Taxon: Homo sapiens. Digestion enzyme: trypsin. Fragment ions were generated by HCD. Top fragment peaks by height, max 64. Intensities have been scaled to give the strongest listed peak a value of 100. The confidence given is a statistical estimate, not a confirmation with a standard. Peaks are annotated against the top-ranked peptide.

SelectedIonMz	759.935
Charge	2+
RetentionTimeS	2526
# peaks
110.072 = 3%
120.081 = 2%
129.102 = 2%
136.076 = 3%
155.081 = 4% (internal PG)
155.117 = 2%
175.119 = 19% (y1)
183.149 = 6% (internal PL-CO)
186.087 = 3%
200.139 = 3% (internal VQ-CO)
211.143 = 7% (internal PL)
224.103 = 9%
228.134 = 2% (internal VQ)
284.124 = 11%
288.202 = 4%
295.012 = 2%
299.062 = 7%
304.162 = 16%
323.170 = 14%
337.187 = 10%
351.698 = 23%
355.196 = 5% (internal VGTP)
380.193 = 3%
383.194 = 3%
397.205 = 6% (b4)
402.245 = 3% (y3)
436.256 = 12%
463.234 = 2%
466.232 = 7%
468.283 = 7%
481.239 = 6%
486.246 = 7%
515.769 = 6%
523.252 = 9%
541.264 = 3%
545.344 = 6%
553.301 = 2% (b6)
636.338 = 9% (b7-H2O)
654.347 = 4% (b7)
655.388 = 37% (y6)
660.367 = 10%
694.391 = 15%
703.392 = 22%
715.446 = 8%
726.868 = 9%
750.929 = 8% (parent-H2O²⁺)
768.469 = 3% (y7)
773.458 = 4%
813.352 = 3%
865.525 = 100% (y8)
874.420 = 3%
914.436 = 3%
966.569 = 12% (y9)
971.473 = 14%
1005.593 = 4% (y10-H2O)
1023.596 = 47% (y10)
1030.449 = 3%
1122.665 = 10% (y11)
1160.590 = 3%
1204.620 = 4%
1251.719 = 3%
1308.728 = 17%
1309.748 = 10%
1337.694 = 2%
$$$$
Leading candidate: [Acetyl]-LPGSVGTPLPGVQVR (prob. 99%)
Mods: acetylation on the N-terminus
Molecular formula: C68H115N19O20
Theoretical neutral mass: 1517.8566 Da
Share of listed intensity explained: 48%
Source protein: Malonate--CoA ligase ACSF3, mitochondrial (ACSF3, Q4G176)
Location: 374-388
Species: Homo sapiens
Observed mass: 1517.855 Da
Order not fixed by the main ion series: L1-S4, P10-V12, Q13-V14